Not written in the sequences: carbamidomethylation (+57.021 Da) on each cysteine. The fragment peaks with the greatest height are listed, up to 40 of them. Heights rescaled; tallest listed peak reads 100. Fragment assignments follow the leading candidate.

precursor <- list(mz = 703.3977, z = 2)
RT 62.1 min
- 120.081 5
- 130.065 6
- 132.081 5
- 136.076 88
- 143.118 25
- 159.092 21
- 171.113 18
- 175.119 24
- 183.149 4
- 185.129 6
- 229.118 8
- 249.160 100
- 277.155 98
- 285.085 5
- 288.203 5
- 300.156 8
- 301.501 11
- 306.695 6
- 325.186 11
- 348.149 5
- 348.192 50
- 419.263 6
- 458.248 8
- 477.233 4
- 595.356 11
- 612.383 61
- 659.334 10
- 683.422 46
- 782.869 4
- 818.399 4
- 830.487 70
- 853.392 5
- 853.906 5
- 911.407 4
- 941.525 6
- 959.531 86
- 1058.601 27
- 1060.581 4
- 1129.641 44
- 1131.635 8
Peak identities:
ion	m/z
y1	175.119
y2	288.203
y5	612.383
y6	683.422
y7	830.487
y8	959.531
y9	1058.601
y10	1129.641
b2	277.155
b3	348.192
y5-NH3	595.356
y8-H2O	941.525
a2	249.160
int AV-CO	143.118
int AV	171.113
int LA	185.129
int VE	229.118
int AVE	300.156
int PLN	325.186
immonium F	120.081
immonium Y	136.076
Best hit: YLAVEFAPLNIR
Est. probability: 99%
PTMs: none
Chemical formula: C67H104N16O17
Calculated mass: 1404.7765 Da
Mass error: +3.1 ppm
Matched intensity: 86%
Bond coverage: 8 of 11
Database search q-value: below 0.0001
Neutral mass: 1404.781 Da

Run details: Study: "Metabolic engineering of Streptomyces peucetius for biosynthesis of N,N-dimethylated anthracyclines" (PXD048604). Source species: Streptomyces peucetius subsp. caesius. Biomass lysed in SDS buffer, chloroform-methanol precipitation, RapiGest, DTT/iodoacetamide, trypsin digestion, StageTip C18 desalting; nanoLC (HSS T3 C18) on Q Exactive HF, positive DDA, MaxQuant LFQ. Digested with trypsin. Recorded with HCD fragmentation (instrument: Q Exactive HF).